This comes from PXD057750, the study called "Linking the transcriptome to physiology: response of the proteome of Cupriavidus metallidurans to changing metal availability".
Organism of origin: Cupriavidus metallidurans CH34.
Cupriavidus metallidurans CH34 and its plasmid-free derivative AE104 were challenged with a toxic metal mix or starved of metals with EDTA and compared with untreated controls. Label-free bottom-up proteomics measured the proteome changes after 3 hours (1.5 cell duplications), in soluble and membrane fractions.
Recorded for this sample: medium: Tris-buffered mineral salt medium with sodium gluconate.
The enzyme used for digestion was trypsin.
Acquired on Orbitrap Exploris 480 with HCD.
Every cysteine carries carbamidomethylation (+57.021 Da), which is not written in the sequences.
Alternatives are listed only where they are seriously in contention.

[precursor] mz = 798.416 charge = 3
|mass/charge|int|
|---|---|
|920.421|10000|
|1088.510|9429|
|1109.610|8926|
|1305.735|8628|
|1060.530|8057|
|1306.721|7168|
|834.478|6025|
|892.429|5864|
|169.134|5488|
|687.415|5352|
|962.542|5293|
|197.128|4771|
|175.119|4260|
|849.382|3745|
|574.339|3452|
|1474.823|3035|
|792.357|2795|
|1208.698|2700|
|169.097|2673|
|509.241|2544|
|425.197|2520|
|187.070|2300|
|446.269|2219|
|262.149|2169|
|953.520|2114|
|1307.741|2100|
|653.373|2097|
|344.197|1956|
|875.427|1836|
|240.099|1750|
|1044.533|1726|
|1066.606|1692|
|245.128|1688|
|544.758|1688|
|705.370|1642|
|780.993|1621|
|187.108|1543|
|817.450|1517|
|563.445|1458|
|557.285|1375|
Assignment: RPPTN[Ammonia-loss]GADGAPAPVFQFLQAISR (0.65) or something else (0.35)
Measured neutral mass: 2392.226 Da
Peaks accounted for: 175.12 (y(1)), 262.15 (y(2)), 446.27 (y(4)), 574.34 (y(5)), 687.42 (y(6)), 834.48 (y(7)), 962.54 (y(8)), 1109.61 (y(9)), 1208.70 (y(10)), 1305.74 (y(11)), 653.37 (y(11)++), 792.36 (b(8)), 849.38 (b(9)), 425.20 (b(9)++), 920.42 (b(10)), 509.24 (b(11)++), 1088.51 (b(12)), 544.76 (b(12)++), 245.13 (y(2)-NH3), 817.45 (y(7)-NH3), 892.43 (a(10)), 169.10 (AP internal), 169.13 (PV-CO internal), 187.07 (AD internal), 197.13 (PV internal), 344.20 (PVF internal)